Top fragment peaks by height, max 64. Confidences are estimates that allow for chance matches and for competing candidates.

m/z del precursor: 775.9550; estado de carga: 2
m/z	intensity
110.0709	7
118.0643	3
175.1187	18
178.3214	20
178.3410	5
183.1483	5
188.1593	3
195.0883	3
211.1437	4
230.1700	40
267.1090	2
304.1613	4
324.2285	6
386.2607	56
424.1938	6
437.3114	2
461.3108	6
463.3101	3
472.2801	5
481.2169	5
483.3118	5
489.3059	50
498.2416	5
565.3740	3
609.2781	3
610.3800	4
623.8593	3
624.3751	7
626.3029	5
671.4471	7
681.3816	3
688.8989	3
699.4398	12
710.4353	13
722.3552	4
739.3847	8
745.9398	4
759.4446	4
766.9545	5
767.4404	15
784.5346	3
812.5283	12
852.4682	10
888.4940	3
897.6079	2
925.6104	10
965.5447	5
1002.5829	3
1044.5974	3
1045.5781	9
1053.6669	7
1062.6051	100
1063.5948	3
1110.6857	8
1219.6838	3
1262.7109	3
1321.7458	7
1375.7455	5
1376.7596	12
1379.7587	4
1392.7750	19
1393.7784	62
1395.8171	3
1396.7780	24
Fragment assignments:
y1 +R 175.1187
y2 +E 304.1613
y4 +GH 498.2416
y5 +Q 626.3029
y6 +L 739.3847
y7 +L 852.4682
y8 +I 965.5447
y9 +P 1062.6051
y10++ +K(+229.16) 710.4353
b2 +MK(+229.16) 489.3059
b4 +PI 699.4398
b5 +L 812.5283
b6 +L 925.6104
b6++ 463.3101
b7 +Q 1053.6669
b8 +G 1110.6857
b9++ +H 624.3751
b10++ +E 688.8989
y3-NH3 424.1938
y4-NH3 481.2169
y5-NH3 609.2781
y6-NH3 722.3552
y9-H2O 1044.5974
y9-NH3 1045.5781
b2-NH3 472.2801
a2 461.3108
a4 671.4471
a5 784.5346
parent-H2O++ 766.9545
parent-NH3++ 767.4404
internal PI-CO 183.1483
internal GH 195.0883
internal PI 211.1437
internal HE 267.1090
internal PIL 324.2285
internal PILL 437.3114
internal PILLQ 565.3740
H immonium 110.0709
whole tag 230.1700
Best hit: MK(+229.16)PILLQGHER
Confidence in the match: high, 99%
Competing matches: none in contention
Monoisotopic mass: 1549.8966 Da; Error: -0.7 ppm; Intensity explained: 61%; Backbone bonds with an ion: 10 of 10; Protein match: Eukaryotic translation initiation factor 3 subunit I (EIF3I, Q13347); Position in protein: 1-11; Protein's organism: Homo sapiens; Precursor neutral mass: 1549.895 Da

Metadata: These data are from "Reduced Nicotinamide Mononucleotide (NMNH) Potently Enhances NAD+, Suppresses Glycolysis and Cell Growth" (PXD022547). Source organism: Homo sapiens. Experimental condition: material: cultured cells. Digestion enzyme: trypsin. Acquisition details: instrument Orbitrap Fusion Lumos, fragmentation HCD.